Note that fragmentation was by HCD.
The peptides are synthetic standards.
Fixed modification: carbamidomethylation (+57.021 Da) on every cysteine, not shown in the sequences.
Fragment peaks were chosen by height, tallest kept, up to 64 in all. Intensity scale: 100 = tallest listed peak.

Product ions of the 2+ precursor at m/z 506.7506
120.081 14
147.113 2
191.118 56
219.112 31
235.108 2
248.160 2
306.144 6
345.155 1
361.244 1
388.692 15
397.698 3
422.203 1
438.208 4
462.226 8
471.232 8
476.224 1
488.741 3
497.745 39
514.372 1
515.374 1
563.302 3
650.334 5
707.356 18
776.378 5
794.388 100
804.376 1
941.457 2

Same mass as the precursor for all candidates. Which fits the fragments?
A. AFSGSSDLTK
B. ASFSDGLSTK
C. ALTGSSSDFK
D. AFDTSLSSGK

Option A, AFSGSSDLTK. A count of matched b and y ions gives 12 for A, 6 for B, 3 for C and 6 for D.

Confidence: 99%
Ion assignments: 147.113 (y1 +K) | 248.160 (y2 +T) | 361.244 (y3 +L) | 563.302 (y5 +SD) | 650.334 (y6 +S) | 707.356 (y7 +G) | 794.388 (y8 +S) | 397.698 (y8++) | 941.457 (y9 +F) | 471.232 (y9++) | 219.112 (b2 +AF) | 306.144 (b3 +S) | 776.378 (y8-H2O) | 388.692 (y8-H2O++) | 462.226 (y9-H2O++) | 345.155 (b4-H2O) | 191.118 (a2) | 497.745 (parent-H2O++) | 235.108 (int. FS) | 120.081 (Imm-F)